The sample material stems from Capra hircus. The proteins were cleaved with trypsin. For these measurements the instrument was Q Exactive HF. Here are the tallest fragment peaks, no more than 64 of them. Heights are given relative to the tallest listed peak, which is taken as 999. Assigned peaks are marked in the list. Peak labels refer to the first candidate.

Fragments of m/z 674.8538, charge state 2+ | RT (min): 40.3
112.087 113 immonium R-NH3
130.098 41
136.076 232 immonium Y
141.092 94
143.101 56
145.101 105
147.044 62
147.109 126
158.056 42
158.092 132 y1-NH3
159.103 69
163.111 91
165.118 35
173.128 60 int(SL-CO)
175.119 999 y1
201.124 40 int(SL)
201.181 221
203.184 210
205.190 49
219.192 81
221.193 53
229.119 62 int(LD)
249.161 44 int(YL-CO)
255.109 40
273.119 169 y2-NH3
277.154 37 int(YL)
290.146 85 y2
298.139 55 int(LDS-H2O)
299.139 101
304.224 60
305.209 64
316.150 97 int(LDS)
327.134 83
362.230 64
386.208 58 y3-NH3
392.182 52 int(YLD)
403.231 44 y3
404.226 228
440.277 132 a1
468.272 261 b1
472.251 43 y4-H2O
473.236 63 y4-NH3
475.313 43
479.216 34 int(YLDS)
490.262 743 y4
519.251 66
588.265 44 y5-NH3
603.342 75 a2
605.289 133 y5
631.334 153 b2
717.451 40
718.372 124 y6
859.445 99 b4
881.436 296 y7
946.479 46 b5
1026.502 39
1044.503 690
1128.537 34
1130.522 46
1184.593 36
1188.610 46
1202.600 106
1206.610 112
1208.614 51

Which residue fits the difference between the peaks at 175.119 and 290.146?
gap=115.027; residue=aspartate (D); residue mass=115.027

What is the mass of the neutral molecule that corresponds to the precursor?
1347.693 Da; that is (m/z − 1.00728) times 2.

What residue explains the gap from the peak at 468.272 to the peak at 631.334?
A difference of 163.062 is observed; it matches tyrosine (Y), residue mass 163.063.

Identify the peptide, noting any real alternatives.
#1 [iTRAQ8plex]-YYLDSLDR [99%]

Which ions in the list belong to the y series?
y1, y2, y3, y4, y5, y6 and y7.